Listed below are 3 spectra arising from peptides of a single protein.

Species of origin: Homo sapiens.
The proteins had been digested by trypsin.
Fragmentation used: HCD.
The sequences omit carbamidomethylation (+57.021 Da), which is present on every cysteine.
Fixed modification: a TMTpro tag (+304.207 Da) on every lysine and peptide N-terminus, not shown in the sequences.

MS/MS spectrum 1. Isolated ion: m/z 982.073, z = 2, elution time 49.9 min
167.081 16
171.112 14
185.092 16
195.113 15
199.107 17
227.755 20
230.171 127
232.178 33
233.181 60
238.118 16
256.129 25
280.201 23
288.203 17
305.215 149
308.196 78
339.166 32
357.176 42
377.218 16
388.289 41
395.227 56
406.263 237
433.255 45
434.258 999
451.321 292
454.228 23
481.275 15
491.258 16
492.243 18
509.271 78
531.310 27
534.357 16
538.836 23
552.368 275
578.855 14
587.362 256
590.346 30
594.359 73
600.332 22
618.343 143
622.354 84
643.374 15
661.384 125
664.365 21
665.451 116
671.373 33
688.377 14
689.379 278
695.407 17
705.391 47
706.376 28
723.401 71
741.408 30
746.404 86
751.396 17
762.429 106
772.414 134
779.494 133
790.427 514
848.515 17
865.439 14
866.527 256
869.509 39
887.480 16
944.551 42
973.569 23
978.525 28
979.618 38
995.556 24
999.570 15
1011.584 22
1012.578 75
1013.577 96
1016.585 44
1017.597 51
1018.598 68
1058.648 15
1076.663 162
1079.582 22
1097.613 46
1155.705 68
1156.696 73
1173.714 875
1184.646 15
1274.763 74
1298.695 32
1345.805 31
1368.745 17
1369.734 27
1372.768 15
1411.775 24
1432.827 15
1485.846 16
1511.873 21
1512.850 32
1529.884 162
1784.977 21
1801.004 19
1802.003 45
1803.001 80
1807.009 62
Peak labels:
- 167.08: internal PS-H2O
- 171.11: internal TP-CO
- 185.09: internal PS
- 195.11: internal PP
- 199.11: internal TP
- 238.12: internal PSA-H2O
- 256.13: internal PSA
- 305.22: tag ion
- 308.20: internal PPI
- 357.18: internal PSAT
- 395.23: internal PPIS
- 406.26: a1
- 434.26: b1
- 451.32: y1
- 454.23: internal PSATP
- 509.27: internal PPISN
- 531.31: b2
- 534.36: y2-H2O
- 538.84: y7 2+
- 552.37: y2
- 578.86: y8-NH3 2+
- 587.36: y8 2+
- 590.35: a3
- 600.33: b3-H2O
- 618.34: b3
- 622.35: internal PPISNL
- 661.38: a4
- 665.45: y3
- 671.37: b4-H2O
- 689.38: b4
- 762.43: a5
- 772.41: b5-H2O
- 779.49: y4
- 790.43: b5
- 848.52: y5-H2O
- 866.53: y5
- 887.48: b6
- 979.62: y6
- 1058.65: y7-H2O
- 1076.66: y7
- 1097.61: b8
- 1155.71: y8-H2O
- 1156.70: y8-NH3
- 1173.71: y8
- 1184.65: b9
- 1274.76: y9
- 1298.70: b10
- 1345.81: y10
- 1411.78: b11
- 1432.83: y11
- 1511.87: y12-H2O
- 1529.88: y12
Peptide matches:
1. EPSATPPISNLTK - very strong

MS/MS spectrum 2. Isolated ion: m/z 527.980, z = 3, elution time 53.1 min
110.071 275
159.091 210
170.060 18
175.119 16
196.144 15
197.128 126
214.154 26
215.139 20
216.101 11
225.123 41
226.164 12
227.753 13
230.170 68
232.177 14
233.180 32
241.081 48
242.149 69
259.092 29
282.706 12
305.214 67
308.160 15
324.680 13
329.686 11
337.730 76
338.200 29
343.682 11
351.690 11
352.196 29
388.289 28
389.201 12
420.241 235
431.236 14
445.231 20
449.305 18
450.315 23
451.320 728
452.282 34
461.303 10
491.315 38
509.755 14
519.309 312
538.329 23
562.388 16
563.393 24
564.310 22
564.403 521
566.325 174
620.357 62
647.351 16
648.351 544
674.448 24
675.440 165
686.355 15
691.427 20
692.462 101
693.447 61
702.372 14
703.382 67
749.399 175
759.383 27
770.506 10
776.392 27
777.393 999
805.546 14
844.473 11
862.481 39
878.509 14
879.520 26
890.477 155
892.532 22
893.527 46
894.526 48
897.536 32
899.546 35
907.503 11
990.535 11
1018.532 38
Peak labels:
- 214.15: internal LQ-CO
- 226.16: y1 2+
- 241.08: internal EE-H2O
- 242.15: internal LQ
- 259.09: internal EE
- 282.71: y2 2+
- 305.21: tag ion
- 420.24: b1
- 451.32: y1
- 491.32: a2
- 519.31: b2
- 564.40: y2
- 620.36: a3
- 648.35: b3
- 674.45: y3-H2O
- 675.44: y3-NH3
- 692.46: y3
- 749.40: a4
- 759.38: b4-H2O
- 777.39: b4
- 805.55: y4
- 862.48: a5
- 890.48: b5
- 990.54: a6
- 1018.53: b6
Peptide matches:
1. DVEELQLK - strong

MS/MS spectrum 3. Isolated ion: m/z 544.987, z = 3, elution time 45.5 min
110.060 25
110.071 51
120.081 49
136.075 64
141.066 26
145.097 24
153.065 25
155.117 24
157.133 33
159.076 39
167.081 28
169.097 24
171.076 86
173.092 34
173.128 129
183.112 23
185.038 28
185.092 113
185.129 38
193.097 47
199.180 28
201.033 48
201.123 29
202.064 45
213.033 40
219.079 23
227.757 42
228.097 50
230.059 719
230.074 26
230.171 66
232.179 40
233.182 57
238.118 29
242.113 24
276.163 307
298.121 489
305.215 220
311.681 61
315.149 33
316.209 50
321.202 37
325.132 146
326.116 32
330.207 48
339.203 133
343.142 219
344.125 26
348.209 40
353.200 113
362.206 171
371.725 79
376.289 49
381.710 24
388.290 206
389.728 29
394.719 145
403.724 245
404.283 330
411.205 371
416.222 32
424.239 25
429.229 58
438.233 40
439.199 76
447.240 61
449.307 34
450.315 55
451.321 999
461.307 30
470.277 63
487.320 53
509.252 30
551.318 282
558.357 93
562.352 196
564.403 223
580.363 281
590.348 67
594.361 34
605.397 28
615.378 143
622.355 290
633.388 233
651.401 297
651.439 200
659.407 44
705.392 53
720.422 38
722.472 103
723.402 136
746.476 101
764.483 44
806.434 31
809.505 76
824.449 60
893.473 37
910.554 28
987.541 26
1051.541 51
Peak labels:
- 305.22: tag ion
- 376.29: a1
- 404.28: b1
- 451.32: y1
- 487.32: b2-CH4SO
- 551.32: b2
- 558.36: b3-CH4SO
- 564.40: y2
- 594.36: a3
- 622.36: b3
- 651.44: y3
- 659.41: b4-CH4SO
- 705.39: b4-H2O
- 722.47: y4
- 723.40: b4
- 806.43: b5-H2O
- 809.51: y5
- 824.45: b5
- 893.47: b6-H2O
- 910.55: y6
- 1051.54: b8-H2O
Peptide matches:
1. VM[+15.9949]ATTSASLK - very strong

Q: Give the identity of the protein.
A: CAP-Gly domain-containing linker protein 1 (CLIP1, P30622).

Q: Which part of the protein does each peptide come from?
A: EPSATPPISNLTK (178-190), VMATTSASLK (299-308), DVEELQLK (957-964).

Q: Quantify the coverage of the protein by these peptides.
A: Coverage: 31 of 1438 residues, 2%.